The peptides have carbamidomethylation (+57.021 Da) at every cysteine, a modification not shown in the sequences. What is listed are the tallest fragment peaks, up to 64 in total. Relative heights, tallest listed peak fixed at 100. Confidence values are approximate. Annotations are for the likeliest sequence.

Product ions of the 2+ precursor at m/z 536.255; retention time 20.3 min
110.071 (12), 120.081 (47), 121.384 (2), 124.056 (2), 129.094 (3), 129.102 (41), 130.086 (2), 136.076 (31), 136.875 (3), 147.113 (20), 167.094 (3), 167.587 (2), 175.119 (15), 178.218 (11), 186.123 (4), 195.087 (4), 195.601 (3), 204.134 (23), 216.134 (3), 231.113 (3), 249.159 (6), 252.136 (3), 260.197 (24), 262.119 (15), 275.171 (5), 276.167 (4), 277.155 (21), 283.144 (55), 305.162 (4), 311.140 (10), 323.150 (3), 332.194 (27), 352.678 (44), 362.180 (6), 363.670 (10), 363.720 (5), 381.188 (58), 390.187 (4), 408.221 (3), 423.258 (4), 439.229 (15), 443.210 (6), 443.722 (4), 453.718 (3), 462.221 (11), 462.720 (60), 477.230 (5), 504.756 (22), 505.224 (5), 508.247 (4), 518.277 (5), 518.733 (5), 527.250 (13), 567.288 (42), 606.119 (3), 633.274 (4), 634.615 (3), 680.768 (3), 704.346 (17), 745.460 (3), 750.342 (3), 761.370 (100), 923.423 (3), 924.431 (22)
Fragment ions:
761.370 → y6
462.720 → y7++
381.188 → y6++
283.144 → a2
120.081 → F immonium
352.678 → y5++
567.288 → y4
136.076 → Y immonium
924.431 → y7
704.346 → y5
175.119 → y1
439.229 → y3
527.250 → precursor-H2O++
110.071 → H immonium
311.140 → b2
505.224 → b4
195.087 → int GH
276.167 → y2
633.274 → b5
453.718 → y7-H2O++
167.094 → int GH-CO
Interpretation: FYGHQYTR
Reliability: secure, 99%
Formula: C50H66N14O13; Calculated mass: 1070.4934 Da; Cleavages seen: 7 of 7; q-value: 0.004; Measured neutral mass: 1070.495 Da

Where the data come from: Sample conditions: run type: standard; material: synthetic tryptic peptide pool. MS2 spectra: HCD, acquired on Orbitrap Fusion ETD. The sample consists of synthetic peptides.